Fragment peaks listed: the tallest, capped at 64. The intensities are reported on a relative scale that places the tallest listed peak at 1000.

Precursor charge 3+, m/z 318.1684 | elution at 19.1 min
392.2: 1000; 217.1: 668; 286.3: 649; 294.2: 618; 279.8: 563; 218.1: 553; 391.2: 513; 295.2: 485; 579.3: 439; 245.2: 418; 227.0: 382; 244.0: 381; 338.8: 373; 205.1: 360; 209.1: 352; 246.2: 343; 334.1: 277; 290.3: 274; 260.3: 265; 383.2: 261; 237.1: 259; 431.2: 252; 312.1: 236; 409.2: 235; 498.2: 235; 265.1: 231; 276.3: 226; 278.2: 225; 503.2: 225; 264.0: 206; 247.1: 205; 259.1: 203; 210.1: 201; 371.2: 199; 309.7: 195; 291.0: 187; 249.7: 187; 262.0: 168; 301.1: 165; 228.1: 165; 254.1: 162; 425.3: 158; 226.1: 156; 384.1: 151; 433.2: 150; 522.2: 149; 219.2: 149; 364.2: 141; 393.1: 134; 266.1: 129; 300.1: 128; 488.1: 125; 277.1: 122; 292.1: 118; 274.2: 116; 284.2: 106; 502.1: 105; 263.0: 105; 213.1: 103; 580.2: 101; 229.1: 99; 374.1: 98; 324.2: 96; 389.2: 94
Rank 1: YLGPISM[Oxidation]R
Confidence in the match: tentative
Neutral mass: 951.483 Da
Peak assignments:
m/z 334.1: b3
m/z 338.8: y6++
m/z 409.2: y3
m/z 431.2: b4
m/z 522.2: y4

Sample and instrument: The specimen is from Bacillus subtilis subsp. subtilis NCIB 3610 = ATCC 6051 = DSM 10. Recorded for this sample: strain: NCIB 3610; material: pellicle biofilm cells; time: 28 h. Protease used: trypsin. Fragmentation | HCD. Low-resolution MS/MS; allow 0.5 m/z on fragment masses.